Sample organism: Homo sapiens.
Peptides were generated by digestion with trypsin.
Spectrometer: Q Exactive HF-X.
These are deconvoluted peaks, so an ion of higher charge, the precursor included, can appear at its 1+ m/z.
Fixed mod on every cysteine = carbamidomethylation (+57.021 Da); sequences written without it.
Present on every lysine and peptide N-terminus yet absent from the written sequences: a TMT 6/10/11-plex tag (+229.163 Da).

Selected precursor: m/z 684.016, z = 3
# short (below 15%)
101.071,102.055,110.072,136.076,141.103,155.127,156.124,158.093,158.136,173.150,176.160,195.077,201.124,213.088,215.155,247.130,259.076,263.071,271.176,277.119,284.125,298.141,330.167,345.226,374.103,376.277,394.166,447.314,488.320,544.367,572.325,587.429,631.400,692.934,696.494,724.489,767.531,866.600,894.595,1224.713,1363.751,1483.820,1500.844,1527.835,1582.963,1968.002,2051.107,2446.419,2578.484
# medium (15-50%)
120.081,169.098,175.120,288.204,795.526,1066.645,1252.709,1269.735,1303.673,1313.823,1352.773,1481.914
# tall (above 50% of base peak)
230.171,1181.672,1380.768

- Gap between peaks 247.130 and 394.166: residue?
  The distance between the peaks is 147.036, which fits the residue mass of methionine (M) with oxidation, 147.035.

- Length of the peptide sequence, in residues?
  The peptide is 14 residues long.

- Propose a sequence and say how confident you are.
  KHAVGDDAQFEM[+15.9949]DI
Estimated confidence: near certain, 99%

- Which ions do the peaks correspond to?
  b7 = 1181.672 | b9 = 1380.768 | intact tag = 230.171 | b8 = 1252.709 | immonium F = 120.081 | b6 = 1066.645 | a9 = 1352.773 | b3 = 795.526 | immonium H = 110.072 | b4 = 894.595 | immonium Q = 101.071 | b2 = 724.489 | internal-M[+15.9949]D = 263.071 | immonium E = 102.055 | y2 = 247.130 | b10 = 1527.835 | a8 = 1224.713 | b1 = 587.429 | a3 = 767.531 | internal-FE = 277.119 | y3 = 394.166 | a2 = 696.494 | a4 = 866.600 | y3-CH4SO = 330.167 | b9-NH3 = 1363.751